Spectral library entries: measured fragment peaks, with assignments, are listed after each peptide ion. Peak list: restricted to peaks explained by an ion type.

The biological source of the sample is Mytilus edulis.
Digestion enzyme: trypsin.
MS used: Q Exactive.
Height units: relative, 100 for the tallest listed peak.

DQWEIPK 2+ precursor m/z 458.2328
70.066, 21 (immonium P) / 84.045, 12 (immonium E-18) / 84.081, 17 (immonium K-17) / 86.097, 56 (immonium L/I) /
88.040, 31 (a1) / 101.071, 4 (immonium Q) / 101.107, 3 (immonium K) / 102.055, 4 (immonium E) /
129.102, 21 (y1-18) / 130.086, 6 (y1-17) / 147.113, 18 (y1) / 159.091, 14 (immonium W) /
211.143, 1 (int(IP)) / 216.098, 5 (a2) / 226.082, 6 (b2-18) / 226.154, 16 (y2-18) /
227.066, 13 (b2-17) / 244.093, 22 (b2) / 244.165, 100 (y2) / 288.133, 3 (int(WE-28)) /
298.117, 3 (int(WE-18)) / 316.129, 18 (int(WE)) / 357.249, 11 (y3) / 391.713, 3 (y6-18(2+)) /
429.213, 3 (int(WEI)) / 430.172, 4 (b3) / 468.277, 4 (y4-18) / 486.292, 7 (y4) /
559.216, 1 (b4) / 654.292, 4 (b5-18) / 672.372, 16 (y5) / 783.396, 1 (y6-17)
Match confidence: 99%